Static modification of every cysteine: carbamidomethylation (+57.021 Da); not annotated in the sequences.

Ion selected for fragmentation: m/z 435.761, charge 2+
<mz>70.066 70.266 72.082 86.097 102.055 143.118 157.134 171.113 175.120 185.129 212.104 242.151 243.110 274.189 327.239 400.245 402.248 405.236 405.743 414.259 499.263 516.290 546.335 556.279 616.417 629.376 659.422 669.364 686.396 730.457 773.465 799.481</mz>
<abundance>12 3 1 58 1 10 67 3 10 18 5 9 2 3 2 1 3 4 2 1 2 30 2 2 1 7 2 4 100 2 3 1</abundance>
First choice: ALGINQVR 0.99
Modifications: none
Molecular formula: C37H67N13O11
Calculated mass: 869.5083 Da
Share of listed intensity explained: 89%
Peak assignments: 72.082: immonium V, 86.097: immonium L/I, 143.118: internal LG-CO, 157.134: a2, 171.113: internal LG, 175.120: y1, 185.129: b2, 242.151: b3, 243.110: internal NQ, 274.189: y2, 400.245: y7 2+, 402.248: y3, 499.263: y4-NH3, 516.290: y4, 629.376: y5, 669.364: y6-NH3, 686.396: y6, 799.481: y7

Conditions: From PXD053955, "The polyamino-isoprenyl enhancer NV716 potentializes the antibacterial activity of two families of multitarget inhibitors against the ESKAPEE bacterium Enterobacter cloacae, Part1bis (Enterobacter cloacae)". The sample was prepared from Enterobacter cloacae. Conditions of this sample: strain: ATCC 23355; material: cell lysate; extract: streptavidin enrichment of click-labelled proteins. Digestion was done with trypsin. Spectra from Q Exactive Plus. Peaks come from MaxQuant's processed lists, in which most multiply charged fragments are given as 1+.